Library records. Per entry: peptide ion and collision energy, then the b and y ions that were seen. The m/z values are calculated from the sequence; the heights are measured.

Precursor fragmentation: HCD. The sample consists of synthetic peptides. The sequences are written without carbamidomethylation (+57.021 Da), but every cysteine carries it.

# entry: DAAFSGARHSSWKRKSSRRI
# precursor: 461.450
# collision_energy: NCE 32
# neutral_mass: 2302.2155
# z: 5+
132.102:5 (y1)
187.071:72 (b2)
258.108:11 (b3)
604.679:22 (y15+++)
633.689:100 (y16+++)
682.712:30 (y17+++)

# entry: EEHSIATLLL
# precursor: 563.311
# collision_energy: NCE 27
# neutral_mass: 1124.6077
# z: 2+
132.102:32 (y1)
245.186:59 (y2)
358.270:2 (y3)
384.680:6 (b7++)
396.151:4 (b3)
441.222:16 (b8++)
483.183:5 (b4)
497.764:3 (b9++)
596.267:14 (b5)
667.305:20 (b6)
768.352:63 (b7)
881.436:100 (b8)
994.520:28 (b9)

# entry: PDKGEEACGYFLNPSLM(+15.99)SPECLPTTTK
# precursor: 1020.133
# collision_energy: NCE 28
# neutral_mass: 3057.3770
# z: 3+
147.113:6 (y1)
213.087:3 (b2)
248.160:12 (y2)
341.182:8 (b3)
349.208:13 (y3)
398.203:2 (b4)
450.256:6 (y4)
472.693:2 (b9++)
523.763:19 (y9++)
527.246:7 (b5)
547.309:91 (y5)
554.224:4 (b10++)
567.279:9 (y10++)
627.758:7 (b11++)
640.797:6 (y11++)
656.289:13 (b6)
660.393:11 (y6)
684.300:7 (b12++)
697.339:5 (y12++)
727.326:19 (b7)
740.855:2 (y13++)
741.322:19 (b13++)
789.381:100 (y14++)
820.423:15 (y7)
833.364:6 (b15++)
846.403:10 (y15++)
887.356:13 (b8)
889.906:4 (b16++)
944.378:7 (b9)
949.466:7 (y8)
963.424:3 (b17++)
976.479:2 (y17++)
1006.940:4 (b18++)
1046.519:74 (y9)
1107.441:20 (b10)
1133.551:54 (y10)
1254.510:18 (b11)
1256.545:3 (b22++)
1280.586:38 (y11)
1367.594:20 (b12)
1393.670:10 (y12)
1480.702:7 (y13)
1481.637:45 (b13)
1577.755:21 (y14)
1665.721:2 (b15)
1691.798:4 (y15)

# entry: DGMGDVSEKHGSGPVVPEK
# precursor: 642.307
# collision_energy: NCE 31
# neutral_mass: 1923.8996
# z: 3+
147.113:22 (y1)
173.056:9 (b2)
187.108:3 (y3++)
276.155:7 (y2)
304.096:15 (b3)
361.118:9 (b4)
373.208:100 (y3)
472.277:7 (y4)
476.145:7 (b5)
503.769:8 (y10++)
528.724:3 (b10++)
567.817:7 (y11++)
575.213:4 (b6)
675.854:29 (y13++)
725.388:25 (y14++)
727.322:10 (b15++)
776.857:10 (b16++)
782.902:14 (y15++)
811.413:88 (y16++)
869.473:13 (y9)
876.933:8 (y17++)
905.444:3 (y18++)
1006.532:9 (y10)

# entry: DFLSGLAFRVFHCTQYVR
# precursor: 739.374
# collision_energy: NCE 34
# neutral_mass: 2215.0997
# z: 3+
175.119:10 (y1)
263.103:37 (b2)
274.187:1 (y2)
376.187:6 (b3)
437.251:1 (y3)
463.219:1 (b4)
482.227:1 (y7++)
520.240:1 (b5)
565.309:2 (y4)
666.357:4 (y5)
683.346:1 (y10++)
695.867:1 (b12++)
756.880:7 (y11++)
792.399:19 (y12++)
826.388:8 (y6)
826.406:8 (b14++)
848.941:9 (y13++)
877.451:42 (y14++)
890.435:1 (b15++)
920.967:100 (y15++)
963.447:6 (y7)
977.509:37 (y16++)
1106.599:1 (b10)
1110.515:4 (y8)
1209.583:2 (y9)
1253.668:2 (b11)

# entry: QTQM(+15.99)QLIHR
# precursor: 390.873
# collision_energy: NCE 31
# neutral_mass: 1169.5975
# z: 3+
156.593:6 (y2++)
175.119:53 (y1)
213.135:9 (y3++)
230.114:4 (b2)
269.677:6 (y4++)
312.178:84 (y2)
333.706:4 (y5++)
407.224:11 (y6++)
425.262:100 (y3)
505.208:7 (b4)
521.777:4 (y8++)
538.346:28 (y4)
666.405:13 (y5)
813.440:2 (y6)

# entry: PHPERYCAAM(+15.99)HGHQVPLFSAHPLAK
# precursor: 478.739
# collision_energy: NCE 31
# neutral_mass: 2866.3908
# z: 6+
147.113:36 (y1)
214.647:10 (y4++)
218.150:20 (y2)
235.119:100 (b2)
283.176:11 (y5++)
318.695:5 (y6++)
331.234:8 (y3)
360.878:23 (y10+++)
362.211:20 (y7++)
428.287:73 (y4)
435.745:41 (y8++)
470.708:7 (b7++)
492.287:9 (y9++)
520.891:44 (b13+++)
540.814:30 (y10++)
563.577:62 (b14+++)
565.346:10 (y5)
596.600:27 (b15+++)
636.383:10 (y6)
712.303:18 (b12++)
723.415:37 (y7)
780.833:9 (b13++)
870.483:36 (y8)
983.567:8 (y9)

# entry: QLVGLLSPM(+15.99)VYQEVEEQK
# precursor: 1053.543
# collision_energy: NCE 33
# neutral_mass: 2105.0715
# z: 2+
147.113:9 (y1)
242.150:100 (b2)
275.171:19 (y2)
341.218:55 (b3)
398.240:43 (b4)
404.214:17 (y3)
511.324:43 (b5)
533.257:31 (y4)
624.408:20 (b6)
632.325:33 (y5)
698.327:41 (y11++)
761.368:26 (y6)
889.426:26 (y7)
1052.490:52 (y8)
1151.558:10 (y9)
1395.646:80 (y11)
1482.678:53 (y12)
1595.762:9 (y13)

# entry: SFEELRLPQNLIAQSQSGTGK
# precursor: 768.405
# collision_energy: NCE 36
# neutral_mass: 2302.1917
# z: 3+
147.113:12 (y1)
204.134:20 (y2)
235.108:47 (b2)
305.182:9 (y3)
362.203:21 (y4)
364.150:10 (b3)
449.235:41 (y5)
577.294:10 (y6)
664.326:63 (y7)
762.378:49 (b6)
792.385:20 (y8)
863.422:100 (y9)
875.462:43 (b7)
976.506:43 (y10)
1089.590:7 (y11)
1100.573:28 (b9)
1214.616:35 (b10)
1327.700:23 (b11)

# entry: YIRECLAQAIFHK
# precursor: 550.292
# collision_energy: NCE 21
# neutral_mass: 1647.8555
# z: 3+
147.113:64 (y1)
277.155:7 (b2)
284.172:8 (y2)
308.184:7 (y5++)
372.214:24 (y6++)
407.732:26 (y7++)
418.210:32 (b6++)
431.240:22 (y3)
433.256:5 (b3)
453.729:55 (b7++)
517.758:50 (b8++)
544.324:40 (y4)
553.277:38 (b9++)
562.298:6 (b4)
615.361:98 (y5)
686.861:35 (y11++)
722.329:30 (b5)
743.420:100 (y6)
751.882:25 (b12++)
814.457:31 (y7)
835.413:36 (b6)
906.450:50 (b7)

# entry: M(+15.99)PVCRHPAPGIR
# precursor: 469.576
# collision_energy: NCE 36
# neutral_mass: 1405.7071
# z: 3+
175.119:37 (y1)
221.642:10 (y4++)
245.095:2 (b2)
288.203:2 (y2)
305.687:10 (y6++)
330.651:9 (b5++)
345.224:5 (y3)
399.181:2 (b6++)
442.277:100 (y4)
513.314:27 (y5)
532.283:21 (y9++)
581.817:26 (y10++)
610.367:62 (y6)
630.343:37 (y11++)
660.296:8 (b5)
747.426:9 (y7)
797.355:8 (b6)

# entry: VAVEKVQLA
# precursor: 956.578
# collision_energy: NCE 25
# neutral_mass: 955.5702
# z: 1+
171.113:1 (b2)
270.181:4 (b3)
399.224:18 (b4)
527.319:22 (b5)
558.361:13 (y5)
626.387:83 (b6)
687.404:10 (y6)
754.446:59 (b7)
786.472:4 (y7)
867.530:100 (b8)